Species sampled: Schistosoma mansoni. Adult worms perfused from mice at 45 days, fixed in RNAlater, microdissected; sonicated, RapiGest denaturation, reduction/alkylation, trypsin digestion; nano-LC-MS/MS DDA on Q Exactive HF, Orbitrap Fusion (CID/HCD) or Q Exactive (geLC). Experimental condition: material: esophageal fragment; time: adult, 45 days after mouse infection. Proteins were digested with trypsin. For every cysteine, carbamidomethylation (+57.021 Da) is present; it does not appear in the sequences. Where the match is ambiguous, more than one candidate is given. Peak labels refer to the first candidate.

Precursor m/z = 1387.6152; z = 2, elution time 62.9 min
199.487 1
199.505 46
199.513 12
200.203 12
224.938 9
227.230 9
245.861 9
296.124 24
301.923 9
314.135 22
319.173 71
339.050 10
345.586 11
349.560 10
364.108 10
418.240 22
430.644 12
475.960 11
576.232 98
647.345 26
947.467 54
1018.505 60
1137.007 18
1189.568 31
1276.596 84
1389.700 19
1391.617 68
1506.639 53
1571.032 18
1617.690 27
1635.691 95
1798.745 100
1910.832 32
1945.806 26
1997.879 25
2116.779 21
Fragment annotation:
y17+ 1798.745
int PSEFD 576.232
y16+ 1635.691
y13+ 1276.596
y3+ 319.173
y14+ 1391.617
y10+ 1018.505
y9+ 947.467
y15+ 1506.639
y12+ 1189.568
y16-H2O+ 1617.690
y6+ 647.345
int PSE-H2O 296.124
y4+ 418.240
int PSE 314.135
ID: TVPSEFDSLYEDDSGNAGGWTQVGSR (confidence 90%)
Molecular formula: C118H172N32O46
Calculated monoisotopic mass: 2773.2103 Da
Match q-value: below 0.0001
Observed mass: 2773.216 Da
Order not shown by the fragments: T1-L9, G15-N16, G18-W20, T21-Q22, G24-R26